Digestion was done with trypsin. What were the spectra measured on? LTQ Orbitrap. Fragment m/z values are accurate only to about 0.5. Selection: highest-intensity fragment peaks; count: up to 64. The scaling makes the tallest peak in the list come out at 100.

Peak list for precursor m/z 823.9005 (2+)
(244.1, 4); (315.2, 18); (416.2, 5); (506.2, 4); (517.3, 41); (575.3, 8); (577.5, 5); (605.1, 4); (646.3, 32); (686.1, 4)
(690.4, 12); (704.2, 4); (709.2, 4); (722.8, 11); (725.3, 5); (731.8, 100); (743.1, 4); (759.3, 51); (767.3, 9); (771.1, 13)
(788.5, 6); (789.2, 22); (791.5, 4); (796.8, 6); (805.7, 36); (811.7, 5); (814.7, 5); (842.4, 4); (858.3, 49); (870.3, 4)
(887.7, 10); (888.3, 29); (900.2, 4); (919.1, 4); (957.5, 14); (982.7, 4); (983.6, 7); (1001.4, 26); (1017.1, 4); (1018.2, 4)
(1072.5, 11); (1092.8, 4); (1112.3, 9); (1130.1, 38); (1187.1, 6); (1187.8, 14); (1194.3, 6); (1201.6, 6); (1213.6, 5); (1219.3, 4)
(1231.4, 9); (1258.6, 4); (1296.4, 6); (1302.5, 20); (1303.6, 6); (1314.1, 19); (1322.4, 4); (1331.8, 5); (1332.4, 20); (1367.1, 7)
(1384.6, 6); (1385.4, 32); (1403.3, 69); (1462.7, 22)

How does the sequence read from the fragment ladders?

Precursor at m/z 823.9005 and 2+, hence neutral mass 1645.786 Da.

We read the y series from the C-terminus, starting from water plus a proton (19.018):
y2 244.1: +225.1 = possibly K/Q + P (order not shown)
y3 315.2: +71.1 = A
y4 416.2: +101.0 = T
y5 517.3: +101.1 = T
y6 646.3: +129.0 = E
y7 759.3: +113.0 = L/I
y8 858.3: +99.0 = V
y9 957.5: +99.2 = V
y10 1072.5: +115.0 = D
y11 1187.8: +115.3 = D
y12 1302.5: +114.7 = D
y13 1462.7: +160.2 = C(+57.02)
Remainder from the last y ion to MH+: 184.1 = possibly A + L/I, or P + S (order not shown)

For the b series, read from the N-terminus and start from a proton (1.007):
b? 575.3: +574.3 = a gap (residues unknown)
b? 690.4: +115.1 = D
b? 789.2: +98.8 = V
b? 888.3: +99.1 = V
b? 1001.4: +113.1 = L/I
b? 1231.4: +230.0 = possibly D + D, or E + T, or M + V (order not shown)
b? 1332.4: +101.0 = T
b? 1403.3: +70.9 = A
MH+ - H2O - last b ion: 225.5 = possibly K/Q + P (order not shown)

Sequence with mass gaps: (184.1 Da)C[Carbamidomethyl]DDDVVLETTA(225.1 Da). Each L may be isoleucine.

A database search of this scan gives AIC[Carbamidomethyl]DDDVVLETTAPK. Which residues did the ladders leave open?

184.1 = AI (calculated 184.121)
225.1 = PK (calculated 225.148)
Peptide mass: 1645.787 Da (calculated).

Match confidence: confident, 99%
Annotated peaks:
* 244.1 = y2
* 315.2 = y3
* 416.2 = y4
* 517.3 = y5
* 646.3 = y6
* 759.3 = y7
* 858.3 = y8
* 957.5 = y9
* 1072.5 = y10
* 1187.8 = y11
* 1302.5 = y12
* 1462.7 = y13
* 731.8 = y13²⁺
* 788.5 = y14²⁺
* 575.3 = b5
* 690.4 = b6
* 789.2 = b7
* 888.3 = b8
* 1001.4 = b9
* 1231.4 = b11
* 1332.4 = b12
* 1403.3 = b13
* 722.8 = y13-H2O²⁺
* 771.1 = b7-H2O
* 870.3 = b8-H2O
* 1112.3 = b10-H2O
* 1213.6 = b11-H2O
* 1385.4 = b13-H2O
* 1303.6 = y12 13C